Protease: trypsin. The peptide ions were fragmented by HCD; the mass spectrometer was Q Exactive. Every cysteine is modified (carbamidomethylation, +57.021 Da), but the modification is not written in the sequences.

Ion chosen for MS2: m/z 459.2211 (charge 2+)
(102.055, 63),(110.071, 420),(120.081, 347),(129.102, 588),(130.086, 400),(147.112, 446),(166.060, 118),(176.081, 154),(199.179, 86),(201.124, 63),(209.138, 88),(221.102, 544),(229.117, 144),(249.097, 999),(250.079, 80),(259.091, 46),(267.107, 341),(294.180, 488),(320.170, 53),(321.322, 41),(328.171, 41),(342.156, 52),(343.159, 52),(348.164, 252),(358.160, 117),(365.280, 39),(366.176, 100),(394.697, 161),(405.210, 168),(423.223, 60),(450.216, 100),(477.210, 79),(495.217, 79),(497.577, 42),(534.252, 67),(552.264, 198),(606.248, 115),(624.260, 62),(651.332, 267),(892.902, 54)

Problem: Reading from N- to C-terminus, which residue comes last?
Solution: That is lysine (K).

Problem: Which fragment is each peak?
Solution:
102.055: a1
110.071: immonium H
120.081: immonium F
129.102: y1-H2O
130.086: y1-NH3
147.112: y1
201.124: int(VE-CO)
229.117: int(VE)
249.097: b2-H2O
259.091: int(EE)
267.107: b2
294.180: y2
348.164: b3-H2O
358.160: int(VEE)
366.176: b3
394.697: y6(2+)
405.210: y3-H2O
423.223: y3
450.216: precursor-H2O(2+)
477.210: b4-H2O
495.217: b4
534.252: y4-H2O
552.264: y4
606.248: b5-H2O
624.260: b5
651.332: y5

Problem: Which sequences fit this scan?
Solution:
1) EHVEEFK (confident, 99%)